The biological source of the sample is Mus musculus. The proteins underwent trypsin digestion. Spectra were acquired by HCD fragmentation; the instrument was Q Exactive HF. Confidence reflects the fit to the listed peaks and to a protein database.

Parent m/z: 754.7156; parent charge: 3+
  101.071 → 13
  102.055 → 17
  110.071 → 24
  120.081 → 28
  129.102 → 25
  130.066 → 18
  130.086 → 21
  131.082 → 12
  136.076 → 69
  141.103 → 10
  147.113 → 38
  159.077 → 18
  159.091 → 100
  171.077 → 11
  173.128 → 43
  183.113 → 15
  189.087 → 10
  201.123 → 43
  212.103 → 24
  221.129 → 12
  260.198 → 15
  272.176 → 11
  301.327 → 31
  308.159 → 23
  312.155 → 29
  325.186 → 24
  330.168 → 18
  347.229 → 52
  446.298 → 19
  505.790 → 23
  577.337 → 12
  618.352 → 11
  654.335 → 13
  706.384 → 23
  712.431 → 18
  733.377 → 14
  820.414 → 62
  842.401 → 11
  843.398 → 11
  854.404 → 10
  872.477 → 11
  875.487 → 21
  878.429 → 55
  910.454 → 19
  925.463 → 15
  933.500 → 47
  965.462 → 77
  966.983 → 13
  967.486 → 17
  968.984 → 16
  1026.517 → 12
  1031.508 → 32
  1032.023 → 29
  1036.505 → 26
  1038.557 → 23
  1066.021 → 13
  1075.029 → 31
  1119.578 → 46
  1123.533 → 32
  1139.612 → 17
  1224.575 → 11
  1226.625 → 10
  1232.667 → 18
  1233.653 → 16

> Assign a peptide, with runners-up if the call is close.
#1 LSELLRYYTSASGDEMVSLK 99%

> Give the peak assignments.
* 102.055 = E immonium
* 129.102 = y1-H2O
* 130.086 = y1-NH3
* 131.082 = internal SA-CO
* 136.076 = Y immonium
* 147.113 = y1
* 159.077 = internal SA
* 171.077 = internal TS-H2O
* 173.128 = a2
* 183.113 = b2-H2O
* 189.087 = internal TS
* 201.123 = b2
* 260.198 = y2
* 312.155 = b3-H2O
* 330.168 = b3
* 347.229 = y3
* 446.298 = y4
* 577.337 = y5
* 706.384 = y6
* 712.431 = b6
* 843.398 = b15 2+
* 875.487 = b7
* 878.429 = y8
* 910.454 = y16 2+
* 965.462 = y9
* 966.983 = y17 2+
* 967.486 = y17 2+ isotope
* 1031.508 = y18 2+
* 1036.505 = y10
* 1038.557 = b8
* 1066.021 = y19-H2O 2+
* 1075.029 = y19 2+
* 1123.533 = y11
* 1139.612 = b9
* 1224.575 = y12
* 1226.625 = b10